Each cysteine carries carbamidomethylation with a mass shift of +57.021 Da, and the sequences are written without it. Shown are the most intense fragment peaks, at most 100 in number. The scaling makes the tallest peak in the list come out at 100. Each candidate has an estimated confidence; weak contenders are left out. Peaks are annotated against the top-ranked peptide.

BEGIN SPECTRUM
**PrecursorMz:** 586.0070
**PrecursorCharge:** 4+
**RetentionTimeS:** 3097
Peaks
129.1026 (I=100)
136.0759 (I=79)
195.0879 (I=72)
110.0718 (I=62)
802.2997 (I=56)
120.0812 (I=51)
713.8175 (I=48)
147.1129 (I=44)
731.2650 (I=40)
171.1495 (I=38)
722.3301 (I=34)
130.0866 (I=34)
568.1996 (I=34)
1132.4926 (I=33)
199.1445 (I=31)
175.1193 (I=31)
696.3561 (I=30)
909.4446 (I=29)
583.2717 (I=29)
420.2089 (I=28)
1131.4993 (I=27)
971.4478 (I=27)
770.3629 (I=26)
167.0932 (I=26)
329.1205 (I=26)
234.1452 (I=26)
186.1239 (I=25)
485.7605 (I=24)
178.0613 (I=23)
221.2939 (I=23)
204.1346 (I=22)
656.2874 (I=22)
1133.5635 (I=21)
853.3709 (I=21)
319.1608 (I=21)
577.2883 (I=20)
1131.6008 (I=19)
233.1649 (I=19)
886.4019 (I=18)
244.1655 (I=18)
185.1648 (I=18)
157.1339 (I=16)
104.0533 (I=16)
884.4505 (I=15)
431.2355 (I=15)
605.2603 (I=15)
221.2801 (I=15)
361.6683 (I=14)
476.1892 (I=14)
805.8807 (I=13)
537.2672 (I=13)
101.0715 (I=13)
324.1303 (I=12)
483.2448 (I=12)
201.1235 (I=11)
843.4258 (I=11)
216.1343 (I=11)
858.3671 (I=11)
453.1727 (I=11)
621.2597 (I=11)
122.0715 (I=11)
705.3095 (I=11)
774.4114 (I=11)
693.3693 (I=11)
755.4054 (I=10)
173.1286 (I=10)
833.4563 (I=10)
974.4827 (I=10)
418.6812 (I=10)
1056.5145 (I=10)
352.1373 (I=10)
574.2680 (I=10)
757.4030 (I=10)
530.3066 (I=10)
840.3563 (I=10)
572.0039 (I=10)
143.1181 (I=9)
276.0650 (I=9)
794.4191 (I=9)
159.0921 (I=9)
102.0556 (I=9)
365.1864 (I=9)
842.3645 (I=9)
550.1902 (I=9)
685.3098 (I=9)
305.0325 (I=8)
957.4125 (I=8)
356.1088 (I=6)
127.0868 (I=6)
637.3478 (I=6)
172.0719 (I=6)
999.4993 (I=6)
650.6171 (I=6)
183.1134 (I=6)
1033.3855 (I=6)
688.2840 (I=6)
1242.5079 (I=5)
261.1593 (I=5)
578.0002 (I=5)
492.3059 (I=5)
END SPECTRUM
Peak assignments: y1 +K at 147.1129 | y2 +S at 234.1452 | y3 +M at 365.1864 | y6 +HGY at 722.3301 | y6++ at 361.6683 | y7 +M at 853.3709 | y10++ +DCI at 621.2597 | y11++ +K at 685.3098 | y12++ +G at 713.8175 | y13++ +L at 770.3629 | y14++ +A at 805.8807 | b2 +GH at 195.0879 | b3 +E at 324.1303 | b4 +E at 453.1727 | b5 +D at 568.1996 | b6 +Y at 731.2650 | b7 +A at 802.2997 | b12++ at 688.2840 | b16+++ at 605.2603 | y1-H2O at 129.1026 | y1-NH3 at 130.0866 | y2-H2O at 216.1343 | y6-NH3 at 705.3095 | b5-H2O at 550.1902 | a2 at 167.0932 | immonium E at 102.0556 | immonium M at 104.0533 | immonium H at 110.0718 | immonium Y at 136.0759
First choice: GHEEDYALGKDCIMHGYMSK
How sure: confident, 99%
Formula: C99H149N27O33S3 | Matched intensity: 44% | Cleavages seen: 16 of 19 | From protein: Beta-adrenergic receptor kinase 1 (GRK2, P25098)

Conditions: The sample derives from Homo sapiens. The sample: material: bladder tissue; method: LC-MS/MS, Q Exactive HF. The experiment used HCD for fragmentation.